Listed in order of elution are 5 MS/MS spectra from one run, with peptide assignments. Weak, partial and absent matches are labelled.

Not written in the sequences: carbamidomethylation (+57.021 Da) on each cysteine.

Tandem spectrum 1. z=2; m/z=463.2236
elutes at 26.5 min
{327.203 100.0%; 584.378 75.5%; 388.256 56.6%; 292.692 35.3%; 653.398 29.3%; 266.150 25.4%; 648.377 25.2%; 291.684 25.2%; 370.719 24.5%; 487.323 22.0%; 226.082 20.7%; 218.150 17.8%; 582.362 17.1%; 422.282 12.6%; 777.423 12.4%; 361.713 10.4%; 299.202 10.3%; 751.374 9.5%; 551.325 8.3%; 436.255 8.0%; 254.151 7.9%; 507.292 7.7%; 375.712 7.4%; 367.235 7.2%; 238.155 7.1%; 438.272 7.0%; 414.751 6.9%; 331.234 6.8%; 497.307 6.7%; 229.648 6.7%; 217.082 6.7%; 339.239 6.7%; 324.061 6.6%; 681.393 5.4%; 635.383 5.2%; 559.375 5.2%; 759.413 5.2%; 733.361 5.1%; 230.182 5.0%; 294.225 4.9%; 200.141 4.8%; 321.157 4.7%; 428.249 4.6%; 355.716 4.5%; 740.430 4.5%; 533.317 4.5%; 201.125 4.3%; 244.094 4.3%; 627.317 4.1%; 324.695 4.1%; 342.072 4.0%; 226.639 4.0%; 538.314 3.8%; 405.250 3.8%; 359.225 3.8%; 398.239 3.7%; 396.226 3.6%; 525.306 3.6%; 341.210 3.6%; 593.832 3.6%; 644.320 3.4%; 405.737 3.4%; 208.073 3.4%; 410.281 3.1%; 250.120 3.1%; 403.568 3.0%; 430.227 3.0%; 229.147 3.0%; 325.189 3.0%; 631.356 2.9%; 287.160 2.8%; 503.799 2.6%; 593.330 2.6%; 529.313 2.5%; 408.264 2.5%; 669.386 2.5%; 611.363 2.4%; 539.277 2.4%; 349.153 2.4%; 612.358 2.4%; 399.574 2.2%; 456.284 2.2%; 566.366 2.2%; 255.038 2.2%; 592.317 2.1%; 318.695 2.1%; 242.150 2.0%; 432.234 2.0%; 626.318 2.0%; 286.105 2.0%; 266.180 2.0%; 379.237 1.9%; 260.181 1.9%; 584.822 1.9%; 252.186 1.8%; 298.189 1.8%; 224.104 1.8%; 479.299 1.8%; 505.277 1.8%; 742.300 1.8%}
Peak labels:
y2 +AK: 218.150
y3 +L: 331.234
y4 +G: 388.256
y5 +V: 487.323
y6 +P: 584.378
y6++: 292.692
y7 +S(ph): 751.374
b3 +SSS(ph): 342.072
y2-H2O: 200.141
y2-NH3: 201.125
y7-H3PO4: 653.398
y7-H2O: 733.361
y7-H3PO4++: 327.203
y8-H3PO4: 740.430
y8-H3PO4++: 370.719
b3-H3PO4: 244.094
b3-H2O: 324.061
int. GLA: 242.150
int. PVG: 254.151
int. SS(ph): 255.038
int. PVGL: 367.235
int. PVGLA: 438.272
Interpretation: SSS(ph)PVGLAK (confidence 99%)

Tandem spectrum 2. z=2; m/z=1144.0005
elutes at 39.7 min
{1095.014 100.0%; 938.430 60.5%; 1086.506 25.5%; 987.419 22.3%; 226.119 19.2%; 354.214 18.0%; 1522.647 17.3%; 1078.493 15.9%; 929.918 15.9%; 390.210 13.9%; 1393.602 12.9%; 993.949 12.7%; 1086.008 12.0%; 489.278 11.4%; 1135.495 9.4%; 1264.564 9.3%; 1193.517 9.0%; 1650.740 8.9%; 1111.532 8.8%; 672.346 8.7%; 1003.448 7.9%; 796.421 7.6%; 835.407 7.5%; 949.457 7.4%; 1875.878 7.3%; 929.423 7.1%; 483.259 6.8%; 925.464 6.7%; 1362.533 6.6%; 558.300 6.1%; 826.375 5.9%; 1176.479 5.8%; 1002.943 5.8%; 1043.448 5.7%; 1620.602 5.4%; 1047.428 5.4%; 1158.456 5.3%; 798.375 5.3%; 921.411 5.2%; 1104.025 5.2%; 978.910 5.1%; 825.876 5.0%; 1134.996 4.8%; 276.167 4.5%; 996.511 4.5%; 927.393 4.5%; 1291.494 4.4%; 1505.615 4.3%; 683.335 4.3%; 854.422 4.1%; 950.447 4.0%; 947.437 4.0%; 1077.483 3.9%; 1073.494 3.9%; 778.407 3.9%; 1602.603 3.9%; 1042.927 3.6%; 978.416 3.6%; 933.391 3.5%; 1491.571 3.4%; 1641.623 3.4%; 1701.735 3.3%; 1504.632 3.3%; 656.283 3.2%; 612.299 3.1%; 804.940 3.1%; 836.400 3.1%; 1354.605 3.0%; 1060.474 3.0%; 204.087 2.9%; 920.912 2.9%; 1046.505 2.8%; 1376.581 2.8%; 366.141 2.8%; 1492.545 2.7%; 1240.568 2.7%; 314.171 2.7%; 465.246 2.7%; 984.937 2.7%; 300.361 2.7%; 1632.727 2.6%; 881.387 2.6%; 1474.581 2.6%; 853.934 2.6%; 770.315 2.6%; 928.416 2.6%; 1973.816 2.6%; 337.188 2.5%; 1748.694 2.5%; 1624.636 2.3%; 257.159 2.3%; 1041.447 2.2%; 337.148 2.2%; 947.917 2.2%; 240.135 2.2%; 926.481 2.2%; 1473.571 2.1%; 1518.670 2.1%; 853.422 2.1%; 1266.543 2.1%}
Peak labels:
y2 +TR: 276.167
y3 +N: 390.210
y4 +V: 489.278
y5 +S(ph): 656.283
y6 +N: 770.315
y7 +Y: 933.391
y8 +N: 1047.428
y9 +E: 1176.479
y10 +D: 1291.494
y11 +A: 1362.533
y12 +E: 1491.571
y13 +E: 1620.602
y14 +K: 1748.694
y16 +PQ: 1973.816
y16++: 987.419
b3 +AIE: 314.171
b7: 796.421
b8 +E: 925.464
b9 +A: 996.511
b10 +D: 1111.532
b11 +E: 1240.568
b12 +N: 1354.605
y5-H3PO4: 558.300
y6-H3PO4: 672.346
y7-H3PO4: 835.407
y8-H3PO4: 949.457
y9-H3PO4: 1078.493
y9-H2O: 1158.456
y10-H3PO4: 1193.517
y11-H3PO4: 1264.564
y12-H3PO4: 1393.602
y12-H2O: 1473.571
y13-H3PO4: 1522.647
y13-H2O: 1602.603
y14-H3PO4: 1650.740
y14-H3PO4++: 825.876
y16-H3PO4: 1875.878
y16-H3PO4++: 938.430
y16-H2O++: 978.416
y16-NH3++: 978.910
y17-H3PO4++: 1002.943
y17-H2O++: 1042.927
b7-H2O: 778.407
prec-H3PO4++: 1095.014
prec-H2O++: 1134.996
prec-NH3++: 1135.495
int. PQ: 226.119
int. QK: 257.159
int. PQK: 354.214
int. EPQK: 483.259
int. PQKEE: 612.299
int. PQKEEA: 683.335
y14-H3PO4++ 13C: 826.375
y17-H3PO4++ 13C: 1003.448
y12-H2O 13C: 1474.581
Interpretation: AIEPQKEEADENYNS(ph)VNTR (confidence 99%)

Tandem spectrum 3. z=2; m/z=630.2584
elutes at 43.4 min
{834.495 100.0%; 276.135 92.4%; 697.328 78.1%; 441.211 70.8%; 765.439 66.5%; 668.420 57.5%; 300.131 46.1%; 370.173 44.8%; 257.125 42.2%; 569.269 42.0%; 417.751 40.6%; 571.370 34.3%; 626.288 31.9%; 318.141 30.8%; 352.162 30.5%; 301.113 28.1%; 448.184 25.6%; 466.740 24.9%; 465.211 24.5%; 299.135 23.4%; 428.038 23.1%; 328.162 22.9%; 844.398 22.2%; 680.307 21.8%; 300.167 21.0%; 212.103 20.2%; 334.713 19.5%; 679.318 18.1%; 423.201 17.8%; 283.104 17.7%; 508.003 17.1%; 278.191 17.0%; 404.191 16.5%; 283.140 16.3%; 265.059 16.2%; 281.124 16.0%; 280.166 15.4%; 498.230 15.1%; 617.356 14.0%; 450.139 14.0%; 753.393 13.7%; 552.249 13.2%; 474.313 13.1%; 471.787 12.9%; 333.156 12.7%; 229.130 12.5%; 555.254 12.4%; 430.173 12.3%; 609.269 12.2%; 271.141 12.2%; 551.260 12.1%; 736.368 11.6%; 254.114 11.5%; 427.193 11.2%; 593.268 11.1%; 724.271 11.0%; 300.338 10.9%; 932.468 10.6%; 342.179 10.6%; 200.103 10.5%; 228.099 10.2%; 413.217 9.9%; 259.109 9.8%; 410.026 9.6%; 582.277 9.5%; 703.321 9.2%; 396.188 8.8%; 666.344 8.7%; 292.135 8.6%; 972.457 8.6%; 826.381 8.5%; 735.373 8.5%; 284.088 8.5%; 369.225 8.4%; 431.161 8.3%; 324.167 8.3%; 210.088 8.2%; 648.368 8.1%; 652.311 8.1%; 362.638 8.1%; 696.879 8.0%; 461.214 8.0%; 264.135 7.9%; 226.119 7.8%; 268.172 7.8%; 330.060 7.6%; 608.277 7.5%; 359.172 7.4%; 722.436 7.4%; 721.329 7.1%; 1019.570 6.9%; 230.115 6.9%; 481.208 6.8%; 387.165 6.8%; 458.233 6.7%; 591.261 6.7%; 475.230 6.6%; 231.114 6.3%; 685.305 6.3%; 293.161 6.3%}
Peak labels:
y3 +QGN: 318.141
y4 +F: 465.211
y6 +GA: 593.268
y7 +Q: 721.329
b3 +AAS: 230.115
b8: 724.271
y3-H2O: 300.131
y3-NH3: 301.113
y4-NH3: 448.184
b3-H2O: 212.103
b4-H3PO4: 299.135
b5-H3PO4: 370.173
b5-H2O: 450.139
b6-H3PO4: 441.211
b7-H3PO4: 569.269
b8-H3PO4: 626.288
b9-H3PO4: 697.328
b10-H3PO4: 844.398
b11-H3PO4: 972.457
int. AQG: 257.125
int. AAQ: 271.141
int. GAF: 276.135
int. AAQG: 328.162
int. FQG: 333.156
int. QGAF: 404.191
Interpretation: AASS(ph)AAQGAFQGN (confidence 60%) / AAS(ph)SAAQGAFQGN (confidence 35%)
These differ only in where the modification sits.

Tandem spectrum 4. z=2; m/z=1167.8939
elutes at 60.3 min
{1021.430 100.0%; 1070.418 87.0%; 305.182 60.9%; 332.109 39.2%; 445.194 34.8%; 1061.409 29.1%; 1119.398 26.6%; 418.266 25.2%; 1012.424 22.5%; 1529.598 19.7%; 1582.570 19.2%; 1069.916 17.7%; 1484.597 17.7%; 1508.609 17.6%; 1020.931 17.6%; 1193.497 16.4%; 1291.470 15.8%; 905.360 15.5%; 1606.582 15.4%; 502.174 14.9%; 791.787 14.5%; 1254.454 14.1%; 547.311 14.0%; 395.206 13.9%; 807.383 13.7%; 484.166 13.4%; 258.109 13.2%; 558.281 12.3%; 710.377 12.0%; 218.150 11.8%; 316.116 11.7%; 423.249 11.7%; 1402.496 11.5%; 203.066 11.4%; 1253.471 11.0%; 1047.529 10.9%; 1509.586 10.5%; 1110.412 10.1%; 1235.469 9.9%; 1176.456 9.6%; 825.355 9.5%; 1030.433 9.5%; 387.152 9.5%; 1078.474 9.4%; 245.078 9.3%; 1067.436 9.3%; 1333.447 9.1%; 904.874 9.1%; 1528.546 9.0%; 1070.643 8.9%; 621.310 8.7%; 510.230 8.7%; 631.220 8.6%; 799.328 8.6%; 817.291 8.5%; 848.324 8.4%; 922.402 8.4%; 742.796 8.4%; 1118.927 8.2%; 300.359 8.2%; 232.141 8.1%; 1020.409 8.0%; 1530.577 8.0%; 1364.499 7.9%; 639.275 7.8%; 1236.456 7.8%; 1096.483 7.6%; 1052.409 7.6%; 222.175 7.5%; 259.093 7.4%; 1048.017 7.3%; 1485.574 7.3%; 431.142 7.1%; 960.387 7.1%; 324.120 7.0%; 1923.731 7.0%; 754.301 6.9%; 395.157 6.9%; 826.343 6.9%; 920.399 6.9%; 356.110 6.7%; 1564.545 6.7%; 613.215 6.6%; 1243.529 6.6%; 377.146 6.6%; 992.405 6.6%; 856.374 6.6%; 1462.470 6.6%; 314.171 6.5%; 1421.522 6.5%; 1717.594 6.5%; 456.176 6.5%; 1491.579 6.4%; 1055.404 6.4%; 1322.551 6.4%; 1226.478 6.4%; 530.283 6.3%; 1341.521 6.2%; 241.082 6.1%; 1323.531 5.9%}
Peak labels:
y2 +AK: 218.150
y3 +S: 305.182
y4 +I: 418.266
y5 +E: 547.311
y6 +Y: 710.377
y8 +S(ph)D: 992.405
b3 +AGE: 258.109
b4 +E: 387.152
b5 +D: 502.174
b6 +E: 631.220
b8 +GE: 817.291
y5-NH3: 530.283
y7-H2O: 807.383
y10-H3PO4: 1176.456
y11-H3PO4: 1291.470
y14-H3PO4: 1606.582
b5-H2O: 484.166
b6-H2O: 613.215
int. GEE: 316.116
int. GEED: 431.142
Interpretation: AGEEDEGEEDS(ph)DS(ph)DYEISAK (confidence 90%) / AGEEDEGEEDS(ph)DSDY(ph)EISAK (confidence 5%)
These differ only in where the modification sits.

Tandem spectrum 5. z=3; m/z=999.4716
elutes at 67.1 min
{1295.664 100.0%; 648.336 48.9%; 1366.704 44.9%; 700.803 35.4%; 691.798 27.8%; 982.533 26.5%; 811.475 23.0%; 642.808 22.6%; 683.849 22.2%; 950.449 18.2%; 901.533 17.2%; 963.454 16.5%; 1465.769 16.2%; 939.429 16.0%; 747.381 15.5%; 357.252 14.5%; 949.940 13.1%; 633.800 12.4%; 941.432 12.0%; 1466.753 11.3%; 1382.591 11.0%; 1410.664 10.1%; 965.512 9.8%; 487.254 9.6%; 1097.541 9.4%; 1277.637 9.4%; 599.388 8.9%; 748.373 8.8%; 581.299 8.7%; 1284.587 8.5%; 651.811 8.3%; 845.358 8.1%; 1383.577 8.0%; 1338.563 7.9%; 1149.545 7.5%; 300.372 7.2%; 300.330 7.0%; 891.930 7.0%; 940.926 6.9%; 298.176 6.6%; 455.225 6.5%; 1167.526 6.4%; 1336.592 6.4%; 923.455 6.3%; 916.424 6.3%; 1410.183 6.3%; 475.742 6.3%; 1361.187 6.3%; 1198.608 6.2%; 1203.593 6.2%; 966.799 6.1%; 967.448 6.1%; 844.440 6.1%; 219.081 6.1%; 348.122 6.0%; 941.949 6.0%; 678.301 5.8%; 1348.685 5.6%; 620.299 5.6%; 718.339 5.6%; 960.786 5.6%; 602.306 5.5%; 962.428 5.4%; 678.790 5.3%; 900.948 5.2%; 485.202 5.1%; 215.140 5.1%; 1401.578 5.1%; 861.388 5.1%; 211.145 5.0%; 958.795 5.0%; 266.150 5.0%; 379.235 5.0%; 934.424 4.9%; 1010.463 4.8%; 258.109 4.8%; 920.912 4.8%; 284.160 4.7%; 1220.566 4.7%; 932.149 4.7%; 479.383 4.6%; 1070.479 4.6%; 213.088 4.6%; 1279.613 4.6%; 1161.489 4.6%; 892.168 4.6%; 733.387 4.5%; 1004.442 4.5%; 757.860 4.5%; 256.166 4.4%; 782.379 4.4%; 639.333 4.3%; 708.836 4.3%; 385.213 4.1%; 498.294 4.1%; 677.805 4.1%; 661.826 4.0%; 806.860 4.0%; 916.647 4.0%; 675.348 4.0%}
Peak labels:
y3 +PIK: 357.252
y5 +NK: 599.388
y7 +PD: 811.475
y9 +GN: 982.533
y11 +TD: 1198.608
y12 +P: 1295.664
y12++: 648.336
y13 +A: 1366.704
y13++: 683.849
y14 +V: 1465.769
y14++: 733.387
b2 +IP: 211.145
b3 +S: 298.176
b5 +VT: 498.294
b9: 844.440
y9-NH3: 965.512
y12-H2O: 1277.637
y12-H2O++: 639.333
y13-H2O: 1348.685
y13-NH3++: 675.348
b4-H2O: 379.235
b14-H2O: 1382.591
b14-NH3: 1383.577
int. PD: 213.088
int. PSV-H2O: 266.150
int. PSV: 284.160
int. PDNK: 455.225
int. PTDGN: 485.202
Interpretation: IPSVTSGTTSSS(ph)NTMVAPTDGNPDNKPIK (confidence 20%) / IPSVTSGTTSS(ph)SNTMVAPTDGNPDNKPIK (confidence 20%) / IPSVTSGTTS(ph)SSNTMVAPTDGNPDNKPIK (confidence 20%) / IPSVTS(ph)GTTSSSNTMVAPTDGNPDNKPIK (confidence 15%)
These differ only in where the modification sits.

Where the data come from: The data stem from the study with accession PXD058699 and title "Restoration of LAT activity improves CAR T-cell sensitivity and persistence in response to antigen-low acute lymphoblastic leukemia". Sample organism: Homo sapiens. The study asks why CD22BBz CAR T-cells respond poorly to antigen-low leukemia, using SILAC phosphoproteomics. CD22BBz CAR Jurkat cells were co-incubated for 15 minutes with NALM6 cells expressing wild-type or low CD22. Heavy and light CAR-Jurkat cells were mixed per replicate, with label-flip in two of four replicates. Experimental condition: strain: Jurkat (CD22BBz CAR clone) co-incubated with NALM6; material: cells; time: 15 min co-incubation; extract: phosphopeptides (TiO2 and Fe-NTA enrichment); fraction: high pH fraction 6. Protease used: trypsin. Instrument: Q Exactive HF-X; fragmentation: HCD.